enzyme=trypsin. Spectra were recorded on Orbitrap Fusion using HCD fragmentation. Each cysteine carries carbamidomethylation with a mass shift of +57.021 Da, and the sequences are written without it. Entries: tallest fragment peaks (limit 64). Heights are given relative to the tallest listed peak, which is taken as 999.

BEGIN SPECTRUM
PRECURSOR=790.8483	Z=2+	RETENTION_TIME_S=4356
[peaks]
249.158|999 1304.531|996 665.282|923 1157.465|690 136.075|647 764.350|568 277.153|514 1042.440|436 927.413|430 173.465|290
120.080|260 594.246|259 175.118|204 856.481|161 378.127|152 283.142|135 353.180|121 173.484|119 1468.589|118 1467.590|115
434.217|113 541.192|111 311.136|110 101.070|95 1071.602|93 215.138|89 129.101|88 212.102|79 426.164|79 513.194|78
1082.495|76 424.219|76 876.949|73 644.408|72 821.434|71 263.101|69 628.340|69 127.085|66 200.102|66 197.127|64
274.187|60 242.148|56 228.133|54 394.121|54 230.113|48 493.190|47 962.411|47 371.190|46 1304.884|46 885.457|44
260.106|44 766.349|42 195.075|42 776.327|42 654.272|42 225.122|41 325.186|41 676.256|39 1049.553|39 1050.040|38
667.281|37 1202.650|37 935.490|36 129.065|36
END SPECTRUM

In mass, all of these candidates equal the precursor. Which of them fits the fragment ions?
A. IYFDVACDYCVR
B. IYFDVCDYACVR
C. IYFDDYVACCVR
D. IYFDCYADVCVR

C = IYFDDYVACCVR.

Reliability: 99%
Peak labels: 120.080 imm(F) | 136.075 imm(Y) | 175.118 y1 | 249.158 a2 | 260.106 internal CV | 263.101 internal FD | 274.187 y2 | 277.153 b2 | 283.142 internal YF-CO | 311.136 internal YF | 378.127 internal FDD | 394.121 internal DDY | 424.219 b3 | 426.164 internal YFD | 434.217 y3 | 493.190 internal DDYV | 541.192 internal YFDD | 594.246 y4 | 654.272 b5 | 665.282 y5 | 764.350 y6 | 927.413 y7 | 1042.440 y8 | 1157.465 y9 | 1304.531 y10 | 1467.590 y11 | 1468.589 y11 isotope